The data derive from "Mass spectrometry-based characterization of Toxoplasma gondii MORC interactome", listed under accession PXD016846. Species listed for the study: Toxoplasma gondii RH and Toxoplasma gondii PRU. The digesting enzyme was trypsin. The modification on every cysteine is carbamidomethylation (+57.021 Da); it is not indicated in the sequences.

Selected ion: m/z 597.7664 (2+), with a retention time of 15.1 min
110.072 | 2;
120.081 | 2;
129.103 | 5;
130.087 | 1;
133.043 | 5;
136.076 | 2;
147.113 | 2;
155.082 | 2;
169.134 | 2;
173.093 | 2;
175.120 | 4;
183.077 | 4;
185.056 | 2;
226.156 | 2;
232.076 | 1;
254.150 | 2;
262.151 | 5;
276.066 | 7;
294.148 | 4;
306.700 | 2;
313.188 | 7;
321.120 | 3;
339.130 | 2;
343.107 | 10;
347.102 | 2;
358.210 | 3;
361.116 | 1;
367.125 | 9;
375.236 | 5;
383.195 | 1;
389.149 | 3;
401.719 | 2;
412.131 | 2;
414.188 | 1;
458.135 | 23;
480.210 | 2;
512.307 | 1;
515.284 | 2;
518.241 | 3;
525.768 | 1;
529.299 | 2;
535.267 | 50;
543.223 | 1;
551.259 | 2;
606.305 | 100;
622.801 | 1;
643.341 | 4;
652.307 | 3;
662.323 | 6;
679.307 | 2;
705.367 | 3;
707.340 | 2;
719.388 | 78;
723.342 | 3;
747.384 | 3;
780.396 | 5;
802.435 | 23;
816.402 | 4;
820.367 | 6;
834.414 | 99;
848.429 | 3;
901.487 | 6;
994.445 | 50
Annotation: 175.120 -> y1, 262.151 -> y2, 375.236 -> y3, 535.267 -> y4, 606.305 -> y5, 719.388 -> y6, 834.414 -> y7, 994.445 -> y8, 361.116 -> b3, 358.210 -> y3-NH3, 518.241 -> y4-NH3, 816.402 -> y7-H2O, 183.077 -> b2-H2O, 343.107 -> b3-H2O, 458.135 -> b4-H2O, 173.093 -> a2, 232.076 -> int(AC), 276.066 -> int(CD), 347.102 -> int(ACD), 389.149 -> int(CDL), 133.043 -> imm C(cam)
Candidates, best first:
* EACDLACLSR [0.99]
Modified residues: only the fixed ones
Monoisotopic mass: 1193.5169 Da
Error: +1.1 ppm
Explained intensity: 77%
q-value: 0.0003
Precursor neutral mass: 1193.518 Da